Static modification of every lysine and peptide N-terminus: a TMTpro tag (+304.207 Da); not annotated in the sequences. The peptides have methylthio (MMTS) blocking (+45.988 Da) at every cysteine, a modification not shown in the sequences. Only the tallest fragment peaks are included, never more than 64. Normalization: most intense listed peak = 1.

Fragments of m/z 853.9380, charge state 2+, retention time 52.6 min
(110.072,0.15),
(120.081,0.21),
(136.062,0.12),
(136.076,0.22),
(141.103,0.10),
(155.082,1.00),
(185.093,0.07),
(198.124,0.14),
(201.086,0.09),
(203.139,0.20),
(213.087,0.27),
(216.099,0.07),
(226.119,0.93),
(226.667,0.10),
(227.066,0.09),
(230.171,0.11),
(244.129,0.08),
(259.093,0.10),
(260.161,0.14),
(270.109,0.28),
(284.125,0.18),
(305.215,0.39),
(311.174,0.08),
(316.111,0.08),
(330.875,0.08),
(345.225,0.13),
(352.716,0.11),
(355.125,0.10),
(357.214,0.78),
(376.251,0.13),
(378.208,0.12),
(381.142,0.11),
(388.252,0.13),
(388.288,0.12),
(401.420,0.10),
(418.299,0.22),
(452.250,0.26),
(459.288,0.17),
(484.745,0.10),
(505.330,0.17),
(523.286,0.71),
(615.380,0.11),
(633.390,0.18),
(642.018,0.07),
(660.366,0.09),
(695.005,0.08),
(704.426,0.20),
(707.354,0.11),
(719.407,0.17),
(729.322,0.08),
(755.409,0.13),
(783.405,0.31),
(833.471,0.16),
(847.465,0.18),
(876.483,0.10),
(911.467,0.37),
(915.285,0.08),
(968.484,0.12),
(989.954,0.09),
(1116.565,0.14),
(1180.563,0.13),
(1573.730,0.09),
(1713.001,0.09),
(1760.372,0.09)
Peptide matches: {"M[Oxidation]APYQGPDAVPGAL": "99%"}
Elemental formula: C70[13C]7H120N16[15N]2O23S
Calculated mass: 1705.8670 Da
Matched intensity: 49%
Bonds covered: 9 of 13
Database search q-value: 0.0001
Source protein: Alpha-actinin-4 (ACTN4, O43707)
Measured neutral mass: 1705.861 Da
Termini: one end was not made by the enzyme
Order not shown by the fragments: P3-Y4, P7-D8, A9-V10, A13-L14
Fragment assignments: 226.119 -> internal-PGA, 357.214 -> y4, 523.286 -> b2, 305.215 -> tag ion, 911.467 -> b5, 783.405 -> b4, 270.109 -> internal-GPD, 452.250 -> b1, 136.076 -> imm. Y, 203.139 -> y2, 284.125 -> internal-PDA, 847.465 -> b5-CH4SO, 459.288 -> b2-CH4SO, 719.407 -> b4-CH4SO, 1116.565 -> b8-CH4SO, 260.161 -> y3, 755.409 -> a4, 1180.563 -> b8, 968.484 -> b6

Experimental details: The sample was sourced from Homo sapiens. The sample: strain: LNCaP; material: nuclear lysate. Digest: trypsin. Peptides were fragmented with HCD and the spectra were recorded on Orbitrap Exploris 480.